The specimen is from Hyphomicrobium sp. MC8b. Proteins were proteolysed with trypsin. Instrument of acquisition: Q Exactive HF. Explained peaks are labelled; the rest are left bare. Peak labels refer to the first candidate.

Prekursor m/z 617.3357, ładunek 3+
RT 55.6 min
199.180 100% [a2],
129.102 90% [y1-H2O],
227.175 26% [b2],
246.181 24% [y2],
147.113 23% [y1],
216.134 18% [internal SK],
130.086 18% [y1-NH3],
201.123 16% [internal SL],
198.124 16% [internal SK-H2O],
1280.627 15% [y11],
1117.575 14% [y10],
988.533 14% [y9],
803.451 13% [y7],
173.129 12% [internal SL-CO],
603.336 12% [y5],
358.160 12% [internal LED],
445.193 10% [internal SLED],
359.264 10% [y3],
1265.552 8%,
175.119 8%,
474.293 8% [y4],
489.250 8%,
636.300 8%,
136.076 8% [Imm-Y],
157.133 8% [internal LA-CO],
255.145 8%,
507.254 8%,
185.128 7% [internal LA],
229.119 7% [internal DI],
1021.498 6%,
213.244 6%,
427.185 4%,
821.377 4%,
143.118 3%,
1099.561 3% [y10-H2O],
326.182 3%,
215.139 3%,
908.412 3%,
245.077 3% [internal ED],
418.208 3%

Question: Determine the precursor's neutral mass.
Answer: Taking the proton mass 1.00728 off the m/z and then multiplying by 3 gives 1848.985 Da.

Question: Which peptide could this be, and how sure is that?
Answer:
1. LLAGSKYEGQSLEDIVK (prob. 99%)